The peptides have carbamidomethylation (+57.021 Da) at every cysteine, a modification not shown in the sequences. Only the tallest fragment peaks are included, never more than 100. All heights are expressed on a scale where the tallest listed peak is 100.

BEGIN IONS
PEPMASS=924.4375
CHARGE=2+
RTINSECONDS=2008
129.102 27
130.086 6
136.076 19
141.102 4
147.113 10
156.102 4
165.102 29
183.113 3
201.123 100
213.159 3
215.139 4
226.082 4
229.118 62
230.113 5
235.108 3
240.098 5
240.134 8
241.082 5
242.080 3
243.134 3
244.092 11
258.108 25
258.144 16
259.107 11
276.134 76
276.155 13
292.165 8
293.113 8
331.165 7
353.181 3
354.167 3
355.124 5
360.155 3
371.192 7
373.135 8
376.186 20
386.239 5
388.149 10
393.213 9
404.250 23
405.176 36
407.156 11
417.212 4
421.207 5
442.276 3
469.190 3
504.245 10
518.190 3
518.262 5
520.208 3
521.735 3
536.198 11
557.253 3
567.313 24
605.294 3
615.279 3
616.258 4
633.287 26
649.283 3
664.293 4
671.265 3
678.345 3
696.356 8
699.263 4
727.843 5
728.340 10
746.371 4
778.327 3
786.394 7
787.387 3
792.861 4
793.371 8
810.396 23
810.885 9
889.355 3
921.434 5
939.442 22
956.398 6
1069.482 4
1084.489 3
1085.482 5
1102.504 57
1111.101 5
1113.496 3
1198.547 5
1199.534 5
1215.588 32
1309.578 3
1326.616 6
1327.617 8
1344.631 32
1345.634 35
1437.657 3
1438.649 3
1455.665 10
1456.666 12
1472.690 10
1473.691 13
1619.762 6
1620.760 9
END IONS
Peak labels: 147.11 y1 +K, 276.16 y2 +E, 404.25 y3 +K, 567.31 y4 +Y, 696.36 y5 +E, 810.40 y6 +N, 939.44 y7 +E, 1102.50 y8 +Y, 1215.59 y9 +I, 1344.63 y10 +E, 1472.69 y11 +Q, 1619.76 y12 +F, 229.12 b2 +DI, 376.19 b3 +F, 504.25 b4 +Q, 633.29 b5 +E, 746.37 b6 +I, 129.10 y1-H2O, 130.09 y1-NH3, 258.14 y2-H2O, 386.24 y3-H2O, 678.35 y5-H2O, 793.37 y6-NH3, 921.43 y7-H2O, 1084.49 y8-H2O, 1085.48 y8-NH3, 1326.62 y10-H2O, 1455.67 y11-NH3, 727.84 y11-H2O^2, 728.34 y11-NH3^2, 615.28 b5-H2O, 616.26 b5-NH3, 201.12 a2, 605.29 a5, 215.14 int. EI-CO, 226.08 int. EN-H2O, 230.11 int. QE-CO, 240.10 int. QE-H2O, 243.13 int. EI, 244.09 int. EN, 258.11 int. QE, 276.13 int. FQ, 292.17 int. YK, 293.11 int. YE, 353.18 int. QEI-H2O, 355.12 int. ENE-H2O, 371.19 int. QEI, 373.14 int. ENE, 405.18 int. FQE, 407.16 int. YEN, 421.21 int. EYK, 518.26 int. IFQE, 536.20 int. YENE, 136.08 Y immonium, 1327.62 y10-H2O isotope, 1345.63 y10 isotope, 1456.67 y11-NH3 isotope, 1473.69 y11 isotope, 1620.76 y12 isotope
Top candidate: DIFQEIYENEYKEK, very high
PTMs: none
Elemental formula: C84H122N18O29
Precursor error: -1.1 ppm
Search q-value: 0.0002
Protein: Isocitrate dehydrogenase [NADP] (Cthe_0285, A3DC45)
Location: 223-236
Order taken from the database: D1-I2

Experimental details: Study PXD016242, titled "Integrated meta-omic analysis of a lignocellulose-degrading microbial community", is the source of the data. Sample conditions: organism: SEM1b microbial consortium (Ruminiclostridium thermocellum, Coprothermobacter proteolyticus, Methanothermobacter thermautotrophicus and others); material: cells from culture; medium: spruce cellulose medium; time: 13 h. Cleavage enzyme: trypsin. Instrument: Q Exactive; fragmentation: HCD.